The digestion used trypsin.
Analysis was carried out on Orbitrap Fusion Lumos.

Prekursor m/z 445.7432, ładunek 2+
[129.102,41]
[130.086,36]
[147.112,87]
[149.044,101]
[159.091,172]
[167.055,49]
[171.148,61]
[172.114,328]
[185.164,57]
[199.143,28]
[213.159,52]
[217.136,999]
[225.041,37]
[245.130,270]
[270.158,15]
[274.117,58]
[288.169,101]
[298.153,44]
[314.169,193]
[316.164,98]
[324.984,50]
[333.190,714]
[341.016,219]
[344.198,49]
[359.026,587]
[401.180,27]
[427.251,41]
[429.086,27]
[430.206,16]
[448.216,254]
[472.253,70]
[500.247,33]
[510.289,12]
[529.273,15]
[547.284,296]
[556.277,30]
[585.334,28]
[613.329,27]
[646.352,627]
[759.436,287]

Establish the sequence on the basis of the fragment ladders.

From precursor m/z 445.7432 and charge 2+, the neutral mass comes to 889.472 Da.

y ladder as read from the C-terminus, with water plus a proton (19.018) as the base:
y1 147.112: +128.094 = K
y2 333.190: +186.078 = W
y3 448.216: +115.026 = D
y4 547.284: +99.068 = V
y5 646.352: +99.068 = V
y6 759.436: +113.084 = L/I
From: last y ion; to: whole peptide (MH+); difference: 131.04 = M

b ladder from the N-terminus, baseline proton = 1.007:
b2 245.130: +244.123 = a gap that could be F + P, or L/I + M
b3 344.198: +99.068 = V

The matching peptide is MLVVDWK; 889.473 Da is its calculated mass. Telling L from I takes more than these masses.

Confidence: 0.99
Annotated peaks: 129.102 is y1-H2O, 130.086 is y1-NH3, 147.112 is y1, 159.091 is immonium W, 171.148 is int(VV-CO), 185.164 is int(LV-CO), 199.143 is int(VV), 213.159 is int(LV), 217.136 is a2, 245.130 is b2, 314.169 is int(VVD), 316.164 is y2-NH3, 333.190 is y2, 344.198 is b3, 401.180 is int(VDW), 427.251 is int(LVVD), 430.206 is y3-H2O, 448.216 is y3, 500.247 is int(VVDW), 529.273 is y4-H2O, 547.284 is y4, 646.352 is y5, 759.436 is y6